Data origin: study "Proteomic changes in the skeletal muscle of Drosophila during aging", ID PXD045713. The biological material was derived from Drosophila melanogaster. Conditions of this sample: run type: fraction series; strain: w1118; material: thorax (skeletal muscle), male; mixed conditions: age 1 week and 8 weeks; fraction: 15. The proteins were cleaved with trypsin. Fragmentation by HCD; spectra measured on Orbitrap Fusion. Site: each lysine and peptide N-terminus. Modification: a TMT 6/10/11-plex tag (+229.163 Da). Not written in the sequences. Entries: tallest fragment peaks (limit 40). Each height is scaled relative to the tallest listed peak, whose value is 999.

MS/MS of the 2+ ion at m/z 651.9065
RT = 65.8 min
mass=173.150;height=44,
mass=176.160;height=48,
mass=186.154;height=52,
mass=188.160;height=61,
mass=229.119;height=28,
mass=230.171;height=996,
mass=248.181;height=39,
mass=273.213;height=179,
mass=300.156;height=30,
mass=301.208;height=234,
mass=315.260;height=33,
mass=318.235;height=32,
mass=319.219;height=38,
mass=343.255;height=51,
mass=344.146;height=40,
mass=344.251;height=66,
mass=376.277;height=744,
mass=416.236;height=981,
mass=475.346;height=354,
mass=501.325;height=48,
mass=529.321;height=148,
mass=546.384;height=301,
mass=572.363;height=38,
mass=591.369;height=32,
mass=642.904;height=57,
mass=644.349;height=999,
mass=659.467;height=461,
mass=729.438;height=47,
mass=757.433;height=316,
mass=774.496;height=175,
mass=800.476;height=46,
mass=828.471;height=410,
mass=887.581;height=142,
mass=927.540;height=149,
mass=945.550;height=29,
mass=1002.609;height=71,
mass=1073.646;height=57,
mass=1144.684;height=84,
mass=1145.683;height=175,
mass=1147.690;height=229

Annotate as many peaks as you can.
376.277: y1 +K | 475.346: y2 +V | 546.384: y3 +A | 659.467: y4 +L | 774.496: y5 +D | 887.581: y6 +I | 1002.609: y7 +D | 301.208: b1 +A | 416.236: b2 +D | 529.321: b3 +I | 644.349: b4 +D | 757.433: b5 +L | 828.471: b6 +A | 927.540: b7 +V | 273.213: a1 | 501.325: a3 | 729.438: a5 | 800.476: a6 | 642.904: prec-H2O++ | 229.119: DI internal | 300.156: DLA internal | 344.146: DID internal | 230.171: whole tag

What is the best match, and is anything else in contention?
1. ADIDLAVK: very strong

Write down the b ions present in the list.
b1, b2, b3, b4, b5, b6 and b7.

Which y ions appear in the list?
y1, y2, y3, y4, y5, y6 and y7.

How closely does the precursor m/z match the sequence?
m/z calculated: 651.9053. Resulting error: +1.8 ppm.

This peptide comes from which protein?
Uncharacterized protein, isoform B (CT19744, A0A0B4K6I6), residues 71 to 78 (not unique: other genes encoding it, 2).